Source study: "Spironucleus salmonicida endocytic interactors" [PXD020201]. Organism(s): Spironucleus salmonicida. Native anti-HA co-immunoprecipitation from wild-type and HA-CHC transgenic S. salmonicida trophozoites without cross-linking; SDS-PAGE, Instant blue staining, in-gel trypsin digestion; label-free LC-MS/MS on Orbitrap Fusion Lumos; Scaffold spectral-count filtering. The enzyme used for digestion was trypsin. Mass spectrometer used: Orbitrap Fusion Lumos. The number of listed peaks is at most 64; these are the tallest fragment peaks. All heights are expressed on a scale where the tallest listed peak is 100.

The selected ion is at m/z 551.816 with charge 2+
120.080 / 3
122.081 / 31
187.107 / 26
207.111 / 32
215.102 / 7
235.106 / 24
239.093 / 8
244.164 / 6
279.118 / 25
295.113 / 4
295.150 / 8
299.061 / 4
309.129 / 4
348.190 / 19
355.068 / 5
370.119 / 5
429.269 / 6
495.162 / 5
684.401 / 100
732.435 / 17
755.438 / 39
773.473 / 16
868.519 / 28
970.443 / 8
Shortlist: {"SFLAPLVAER": "fairly high"}
Mods: none; Formula: C51H83N13O14; Explained intensity: 57%; Bond coverage: 3 of 9; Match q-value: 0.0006; Protein match: Uncharacterized protein (SS50377_16944, V6LFG3); Measured neutral mass: 1101.617 Da
Interpreted peaks:
684.401: y6
755.438: y7
868.519: y8
235.106: b2
348.190: b3
207.111: a2
120.080: Imm-F